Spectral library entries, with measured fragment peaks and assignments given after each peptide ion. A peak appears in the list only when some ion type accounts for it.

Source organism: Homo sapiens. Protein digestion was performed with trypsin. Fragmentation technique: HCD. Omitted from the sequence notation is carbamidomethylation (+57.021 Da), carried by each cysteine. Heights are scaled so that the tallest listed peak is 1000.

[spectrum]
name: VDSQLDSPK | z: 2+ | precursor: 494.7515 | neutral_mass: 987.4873
                MZ  RelativeIntensity         assignment
           101.071                385         immonium Q
           129.102               1000           y(1)-H2O
           130.086                427           y(1)-NH3
           147.113                592               y(1)
           187.108                402               a(2)
           215.102                500               b(2)
           244.165                328               y(2)
           331.197                294               y(3)
           436.210                124         y(8)-H2O++
           446.222                206               y(4)
           559.309                401               y(5)
           670.343                136           y(6)-NH3
           774.399                902               y(7)
           889.426                836               y(8)
Confidence: 99%

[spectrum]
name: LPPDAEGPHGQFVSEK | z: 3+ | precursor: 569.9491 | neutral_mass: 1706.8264
                MZ  RelativeIntensity         assignment
           258.144                 59           y(2)-H2O
           276.155                 55               y(2)
           284.123                 86           int(PDA)
           363.187                195               y(3)
           413.164                 79          int(PDAE)
           462.258                 44               y(4)
           499.903                193           y(14)+++
           510.218                 36         int(PPDAE)
           532.254                863           y(15)+++
           543.269                 90            y(10)++
           609.320                 53               y(5)
           643.312                204            y(12)++
           700.824                155            y(13)++
           740.349                108        y(14)-H2O++
           749.351               1000            y(14)++
           794.403                161               y(7)
           797.877                109            y(15)++
           931.464                 57               y(8)
          1028.515                 72               y(9)
          1085.538                135              y(10)
Confidence: 99%